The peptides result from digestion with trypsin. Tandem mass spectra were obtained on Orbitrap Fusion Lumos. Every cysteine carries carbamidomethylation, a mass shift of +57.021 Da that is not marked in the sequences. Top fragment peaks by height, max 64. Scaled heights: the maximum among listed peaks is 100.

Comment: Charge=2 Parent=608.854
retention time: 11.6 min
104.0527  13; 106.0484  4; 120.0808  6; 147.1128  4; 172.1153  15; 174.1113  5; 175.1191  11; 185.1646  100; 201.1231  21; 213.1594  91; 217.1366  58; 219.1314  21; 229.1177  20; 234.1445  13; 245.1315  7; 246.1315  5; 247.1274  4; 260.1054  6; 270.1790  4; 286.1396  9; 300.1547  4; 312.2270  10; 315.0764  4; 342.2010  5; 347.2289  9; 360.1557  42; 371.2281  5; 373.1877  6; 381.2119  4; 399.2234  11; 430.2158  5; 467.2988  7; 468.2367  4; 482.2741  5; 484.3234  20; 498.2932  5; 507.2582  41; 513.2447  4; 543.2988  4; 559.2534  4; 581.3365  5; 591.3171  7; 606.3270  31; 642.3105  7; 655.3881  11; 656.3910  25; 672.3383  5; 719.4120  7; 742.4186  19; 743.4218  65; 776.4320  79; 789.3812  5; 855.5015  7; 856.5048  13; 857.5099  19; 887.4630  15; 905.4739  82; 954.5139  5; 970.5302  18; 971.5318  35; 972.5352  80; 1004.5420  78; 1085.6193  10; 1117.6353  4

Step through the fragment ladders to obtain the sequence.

The neutral mass of the precursor (m/z 608.854, 2+) is 1215.693 Da.

y ions read from the C-terminal end; the starting point is water plus a proton (19.018):
y1 147.1128: +128.0950 = K
y2 234.1445: +87.0317 = S
y3 347.2289: +113.0844 = L/I
y4 507.2582: +160.0293 = C(+57.02)
y5 606.3270: +99.0688 = V
y6 719.4120: +113.0850 = L/I
y7 776.4320: +57.0200 = G
y8 905.4739: +129.0419 = E
y9 1004.5420: +99.0681 = V
y10 1117.6353: +113.0933 = L/I
From the last y ion up to MH+: 99.07 = V

From a start of one proton (1.007), the b ions read from the N-terminal end:
b2 213.1594: +212.1521 = a gap (could be L/I + V, in either order)
b3 312.2270: +99.0676 = V
b(n) 498.2932: +186.0662 = a gap (could be W, or A + D, or E + G, in either order)

With a calculated mass of 1215.690 Da, VLVEGIVCISK is the matched peptide. Note that the steps do not separate L from I.

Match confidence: almost certain, 99%
Fragment annotation: 147.11 [y1], 185.16 [a2], 201.12 [int IS], 213.16 [b2], 229.12 [int VE], 234.14 [y2], 260.11 [int VC], 270.18 [int GIV], 286.14 [int VEG], 300.15 [int EGI], 312.23 [b3], 342.20 [int LVE], 347.23 [y3], 373.19 [int IVC], 399.22 [int LVEG], 498.29 [b5], 507.26 [y4], 606.33 [y5], 719.41 [y6], 776.43 [y7], 887.46 [y8-H2O], 905.47 [y8], 1004.54 [y9], 1117.64 [y10]